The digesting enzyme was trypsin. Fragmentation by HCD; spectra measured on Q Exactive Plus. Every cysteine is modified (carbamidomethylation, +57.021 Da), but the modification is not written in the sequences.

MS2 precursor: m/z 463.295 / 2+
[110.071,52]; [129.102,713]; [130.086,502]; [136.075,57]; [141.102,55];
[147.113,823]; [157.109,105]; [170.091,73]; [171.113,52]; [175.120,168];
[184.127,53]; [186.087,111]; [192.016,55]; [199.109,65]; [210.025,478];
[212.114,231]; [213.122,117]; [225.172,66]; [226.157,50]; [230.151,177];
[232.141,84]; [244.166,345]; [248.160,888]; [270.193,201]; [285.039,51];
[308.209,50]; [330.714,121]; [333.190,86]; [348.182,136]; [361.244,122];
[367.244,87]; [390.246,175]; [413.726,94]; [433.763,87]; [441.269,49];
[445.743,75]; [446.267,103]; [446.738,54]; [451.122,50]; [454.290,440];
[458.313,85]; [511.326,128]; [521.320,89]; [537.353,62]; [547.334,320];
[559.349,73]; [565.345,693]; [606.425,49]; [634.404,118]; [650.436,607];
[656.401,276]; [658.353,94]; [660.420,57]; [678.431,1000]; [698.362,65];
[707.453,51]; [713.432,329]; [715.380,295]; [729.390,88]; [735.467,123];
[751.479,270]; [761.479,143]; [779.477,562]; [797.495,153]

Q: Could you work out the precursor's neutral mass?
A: That works out to 924.575 Da: (m/z − 1.00728) × 2.

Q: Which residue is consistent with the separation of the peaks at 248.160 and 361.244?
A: The spacing of 113.084 matches leucine or isoleucine (L/I), whose residue mass is 113.084.

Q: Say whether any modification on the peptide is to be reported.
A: No, there is none to report.

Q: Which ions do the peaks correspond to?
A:
| m/z | ion |
|---|---|
| 147.113 | y1 |
| 248.160 | y2 |
| 361.244 | y3 |
| 559.349 | y5 |
| 656.401 | y6 |
| 270.193 | b2 |
| 367.244 | b3 |
| 565.345 | b5 |
| 678.431 | b6 |
| 779.477 | b7 |
| 390.246 | b7(2+) |
| 129.102 | y1-18 |
| 130.086 | y1-17 |
| 230.151 | y2-18 |
| 751.479 | y7-18 |
| 547.334 | b5-18 |
| 660.420 | b6-18 |
| 330.714 | b6-18(2+) |
| 537.353 | a5 |
| 650.436 | a6 |
| 454.290 | precursor-18(2+) |
| 171.113 | int. PT-28 |
| 199.109 | int. PT |

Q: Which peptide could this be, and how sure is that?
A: RLPPTLTK
Confidence: 0.99

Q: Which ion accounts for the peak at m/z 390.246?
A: At m/z 390.246: b7(2+), corresponding to the first 7 residues (RLPPTLT), charge 2+.

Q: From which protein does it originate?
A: Regulator of nonsense transcripts 3B (UPF3B, Q9BZI7), residues 57 to 64.

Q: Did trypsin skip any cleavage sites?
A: 1, on the C-terminal side of R1.